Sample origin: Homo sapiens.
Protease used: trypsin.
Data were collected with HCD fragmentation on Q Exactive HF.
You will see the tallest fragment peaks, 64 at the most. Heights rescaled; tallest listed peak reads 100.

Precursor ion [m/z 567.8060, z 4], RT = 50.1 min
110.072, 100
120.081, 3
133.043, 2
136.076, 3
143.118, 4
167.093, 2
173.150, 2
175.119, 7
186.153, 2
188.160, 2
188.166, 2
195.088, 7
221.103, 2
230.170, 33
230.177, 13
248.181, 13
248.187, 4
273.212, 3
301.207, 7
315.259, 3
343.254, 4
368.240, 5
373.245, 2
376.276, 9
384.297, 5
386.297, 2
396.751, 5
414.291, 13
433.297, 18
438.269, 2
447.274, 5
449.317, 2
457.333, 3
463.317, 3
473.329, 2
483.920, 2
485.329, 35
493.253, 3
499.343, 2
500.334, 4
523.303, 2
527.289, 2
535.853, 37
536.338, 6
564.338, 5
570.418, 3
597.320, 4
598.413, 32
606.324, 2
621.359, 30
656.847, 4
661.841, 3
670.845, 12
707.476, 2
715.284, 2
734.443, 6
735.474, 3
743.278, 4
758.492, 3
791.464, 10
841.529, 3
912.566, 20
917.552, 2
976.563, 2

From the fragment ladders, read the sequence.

The 4+ precursor at m/z 567.8060 corresponds to a neutral mass of 2267.195 Da.

Beginning at water plus a proton (19.018), read the y ions from the C-terminus:
y1 376.276: +357.258 = K(+229.16)
y2 433.297: +57.021 = G
y3 564.338: +131.041 = M
y4 621.359: +57.021 = G
y5 734.443: +113.084 = L/I
y6 791.464: +57.021 = G
The whole peptide (MH+) lies 1476.74 above the last y ion, matching an open gap

Take a proton (1.007) as the start and read the b series from the N-terminus:
b1 301.207: +300.200 = A with the terminal +229.16
b2 414.291: +113.084 = L/I
b3 485.329: +71.038 = A
b4 598.413: +113.084 = L/I
b5 735.474: +137.061 = H

Joining the ladders at b 735.474 and y 791.464: 742.27 = an open gap

That gives (tmt)-ALALH[gap 742.27]GLGMGK(tmt); these steps do not settle the rest. I and L are not distinguished.

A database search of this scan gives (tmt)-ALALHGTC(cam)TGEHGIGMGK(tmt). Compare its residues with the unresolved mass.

742.27 Da is GTC(cam)TGEH, whose residues add up to 742.270.
Its calculated mass is 2267.192 Da, and the precursor gives 2267.195.

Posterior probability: 0.99
Ions assigned:
110.072 → Imm-H
133.043 → Imm-C(cam)
167.093 → int(HG-CO)
195.088 → int(HG)
230.170 → intact tag
273.212 → a1
301.207 → b1
368.240 → b5²⁺
376.276 → y1
386.297 → a2
396.751 → b6²⁺
414.291 → b2
433.297 → y2
438.269 → b7-H2O²⁺
447.274 → b7²⁺
457.333 → a3
485.329 → b3
493.253 → b12³⁺
527.289 → b8²⁺
564.338 → y3
570.418 → a4
597.320 → b10-H2O²⁺
598.413 → b4
606.324 → b10²⁺
621.359 → y4
661.841 → b11-H2O²⁺
670.845 → b11²⁺
707.476 → a5
734.443 → y5
735.474 → b5
791.464 → y6